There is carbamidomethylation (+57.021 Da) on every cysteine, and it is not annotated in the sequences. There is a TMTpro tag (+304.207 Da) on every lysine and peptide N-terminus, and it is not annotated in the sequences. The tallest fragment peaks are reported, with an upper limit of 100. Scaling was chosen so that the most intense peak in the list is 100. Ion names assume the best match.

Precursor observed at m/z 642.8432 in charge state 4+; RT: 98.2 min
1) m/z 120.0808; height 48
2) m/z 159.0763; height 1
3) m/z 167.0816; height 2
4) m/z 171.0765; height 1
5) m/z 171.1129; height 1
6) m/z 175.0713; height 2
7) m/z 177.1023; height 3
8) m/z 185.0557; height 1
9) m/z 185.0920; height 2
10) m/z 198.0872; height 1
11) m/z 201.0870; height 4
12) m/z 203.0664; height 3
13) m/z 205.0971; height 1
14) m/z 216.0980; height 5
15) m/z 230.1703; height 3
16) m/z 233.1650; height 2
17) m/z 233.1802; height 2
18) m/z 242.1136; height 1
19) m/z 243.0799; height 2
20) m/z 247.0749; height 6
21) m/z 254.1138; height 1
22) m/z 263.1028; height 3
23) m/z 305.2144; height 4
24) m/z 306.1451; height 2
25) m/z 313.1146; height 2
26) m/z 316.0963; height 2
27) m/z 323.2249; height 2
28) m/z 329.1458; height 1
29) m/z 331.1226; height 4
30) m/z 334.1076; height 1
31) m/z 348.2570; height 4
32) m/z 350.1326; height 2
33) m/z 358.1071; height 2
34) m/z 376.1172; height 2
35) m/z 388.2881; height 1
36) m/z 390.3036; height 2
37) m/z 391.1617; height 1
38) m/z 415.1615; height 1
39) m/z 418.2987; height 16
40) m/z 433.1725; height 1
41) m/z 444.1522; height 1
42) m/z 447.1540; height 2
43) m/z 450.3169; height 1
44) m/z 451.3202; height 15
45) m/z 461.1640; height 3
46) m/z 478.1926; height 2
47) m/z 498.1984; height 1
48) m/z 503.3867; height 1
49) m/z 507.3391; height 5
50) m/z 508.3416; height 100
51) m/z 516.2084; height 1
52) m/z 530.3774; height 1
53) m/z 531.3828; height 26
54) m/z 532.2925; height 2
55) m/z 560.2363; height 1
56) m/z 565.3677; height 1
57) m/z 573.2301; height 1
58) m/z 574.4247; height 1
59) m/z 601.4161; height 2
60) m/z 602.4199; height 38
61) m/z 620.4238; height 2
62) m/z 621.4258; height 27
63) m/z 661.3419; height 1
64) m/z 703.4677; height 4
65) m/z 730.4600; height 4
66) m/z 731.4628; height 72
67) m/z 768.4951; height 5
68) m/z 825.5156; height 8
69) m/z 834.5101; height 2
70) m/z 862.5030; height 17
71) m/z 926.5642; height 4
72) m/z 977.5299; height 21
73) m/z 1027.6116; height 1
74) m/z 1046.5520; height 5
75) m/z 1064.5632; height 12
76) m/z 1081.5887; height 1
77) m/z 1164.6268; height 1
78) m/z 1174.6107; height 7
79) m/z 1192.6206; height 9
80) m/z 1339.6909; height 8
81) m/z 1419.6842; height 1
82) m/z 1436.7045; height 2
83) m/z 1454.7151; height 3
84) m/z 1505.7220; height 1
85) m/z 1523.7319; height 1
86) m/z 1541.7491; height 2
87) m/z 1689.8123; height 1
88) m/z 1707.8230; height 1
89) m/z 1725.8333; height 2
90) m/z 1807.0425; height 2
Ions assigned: F immonium (120.08), internal-TG (159.08), internal-LG (171.11), internal-DS-CO (175.07), internal-GF-CO (177.10), internal-DS-H2O (185.06), internal-SQ-H2O (198.09), internal-AE (201.09), internal-DS (203.07), internal-GF (205.10), internal-SQ (216.10), internal-MD (247.07), internal-FD (263.10), whole tag (305.21), internal-TGF (306.15), internal-DSQ-H2O (313.11), internal-MDS-H2O (316.10), internal-DSQ (331.12), internal-MDS (334.11), internal-FDS (350.13), internal-EMD-H2O (358.11), internal-EMD (376.12), a1 (390.30), internal-QFD (391.16), b1 (418.30), internal-AEMD (447.15), y1 (451.32), internal-DSQF (478.19), a2 (503.39), y2 (508.34), b2 (531.38), a3 (574.42), b3 (602.42), y3 (621.43), a4 (703.47), b4 (731.46), y4 (768.50), y5 (825.52), a5 (834.51), b5 (862.50), y6 (926.56), b6 (977.53), y7 (1027.61), b7-H2O (1046.55), b7 (1064.56), a8 (1164.63), b8-H2O (1174.61), b8 (1192.62), b9 (1339.69), b10-H2O (1436.70), b10 (1454.72), b11-H2O (1523.73), b11 (1541.75), b13-H2O (1725.83)
Candidate: LLAEMDSQFDSTTGFLGK
Match probability: 0.99
PTMs: only the fixed ones
Molecular formula: C102[13C]14H184N22[15N]4O36S
Calculated mass: 2567.3438 Da
Intensity explained: 89%
Cleavages seen: 17 of 17
From protein: BET1 homolog (Bet1, Q62896)
Species: Rattus norvegicus
Neutral mass: 2567.344 Da
Residues the ladder does not order: none

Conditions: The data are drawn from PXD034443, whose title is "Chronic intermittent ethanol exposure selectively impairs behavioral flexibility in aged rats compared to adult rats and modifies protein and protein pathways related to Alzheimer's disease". The sample comes from Rattus norvegicus. Sample details: material: hippocampus; time: aged (70 weeks old at start); tmt mix: ethanol gavage and water gavage rats; fraction: 7. Cleaved with trypsin. For these measurements the instrument was Q Exactive HF.